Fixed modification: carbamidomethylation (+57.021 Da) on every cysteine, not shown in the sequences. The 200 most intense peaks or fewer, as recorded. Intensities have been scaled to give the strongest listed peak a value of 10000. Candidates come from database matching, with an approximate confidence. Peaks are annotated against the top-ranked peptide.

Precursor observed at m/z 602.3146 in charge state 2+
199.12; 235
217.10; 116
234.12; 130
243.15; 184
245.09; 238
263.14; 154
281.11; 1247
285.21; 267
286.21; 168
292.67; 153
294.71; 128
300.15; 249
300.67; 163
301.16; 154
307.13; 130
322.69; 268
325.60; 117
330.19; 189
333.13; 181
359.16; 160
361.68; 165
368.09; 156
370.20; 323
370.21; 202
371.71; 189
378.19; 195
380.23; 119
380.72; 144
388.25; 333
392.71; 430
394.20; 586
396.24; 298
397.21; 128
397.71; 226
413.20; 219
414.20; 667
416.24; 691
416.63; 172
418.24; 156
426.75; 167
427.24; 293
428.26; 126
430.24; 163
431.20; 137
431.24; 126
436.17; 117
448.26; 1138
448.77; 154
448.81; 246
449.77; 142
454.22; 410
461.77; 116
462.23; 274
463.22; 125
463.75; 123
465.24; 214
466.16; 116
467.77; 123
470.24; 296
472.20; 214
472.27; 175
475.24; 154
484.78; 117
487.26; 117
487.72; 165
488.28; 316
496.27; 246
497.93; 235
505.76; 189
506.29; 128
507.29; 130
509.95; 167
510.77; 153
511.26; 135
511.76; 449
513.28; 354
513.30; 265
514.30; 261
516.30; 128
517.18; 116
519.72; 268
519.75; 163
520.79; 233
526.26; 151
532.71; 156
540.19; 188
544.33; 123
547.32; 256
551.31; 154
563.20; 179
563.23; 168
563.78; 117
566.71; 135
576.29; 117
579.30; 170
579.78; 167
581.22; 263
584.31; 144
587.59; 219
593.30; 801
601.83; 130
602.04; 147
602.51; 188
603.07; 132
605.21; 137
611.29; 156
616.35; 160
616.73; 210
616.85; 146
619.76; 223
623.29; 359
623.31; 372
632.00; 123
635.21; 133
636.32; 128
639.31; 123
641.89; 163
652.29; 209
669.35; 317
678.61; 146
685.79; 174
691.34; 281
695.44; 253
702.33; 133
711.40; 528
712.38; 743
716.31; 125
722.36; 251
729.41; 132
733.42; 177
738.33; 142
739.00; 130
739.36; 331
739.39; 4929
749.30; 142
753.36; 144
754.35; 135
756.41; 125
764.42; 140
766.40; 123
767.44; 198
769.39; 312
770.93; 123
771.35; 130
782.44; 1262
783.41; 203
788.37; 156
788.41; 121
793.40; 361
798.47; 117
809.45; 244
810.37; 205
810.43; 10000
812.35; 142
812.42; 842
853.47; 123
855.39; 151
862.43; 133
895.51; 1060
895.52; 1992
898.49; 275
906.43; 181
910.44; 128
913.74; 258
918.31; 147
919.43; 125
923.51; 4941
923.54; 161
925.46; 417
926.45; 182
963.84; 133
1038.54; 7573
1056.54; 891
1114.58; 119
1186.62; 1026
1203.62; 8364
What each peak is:
y2 +DF 281.11
y3 +I 394.20
y4 +A 465.24
y6 +PE 691.34
y8 +MP 919.43
b2 +KR 285.21
b3 +M 416.24
b4 +P 513.30
b6 +PE 739.39
b6 2+ 370.20
b7 +A 810.43
b8 +I 923.51
b9 +D 1038.54
b4-NH3 496.27
b6-NH3 722.36
b6-NH3 2+ 361.68
b7-NH3 793.40
b7-NH3 2+ 397.21
b9-H2O 2+ 510.77
b9-NH3 2+ 511.26
a3 388.25
a6 711.40
a7 782.44
a8 895.52
precursor-H2O 2+ 593.30
precursor 1203.62
internal-PEAID 526.26
Interpretation: KRMPPEAIDF
Match confidence: very high
Also possible: none found
PTMs: none
Precursor mass error: +2.4 ppm
Matched intensity: 59%
Bonds covered: 7 of 9

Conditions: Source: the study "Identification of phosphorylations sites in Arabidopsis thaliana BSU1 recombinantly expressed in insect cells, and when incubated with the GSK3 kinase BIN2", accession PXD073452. Taxon: Arabidopsis thaliana. The proteins were cleaved with chymotrypsin.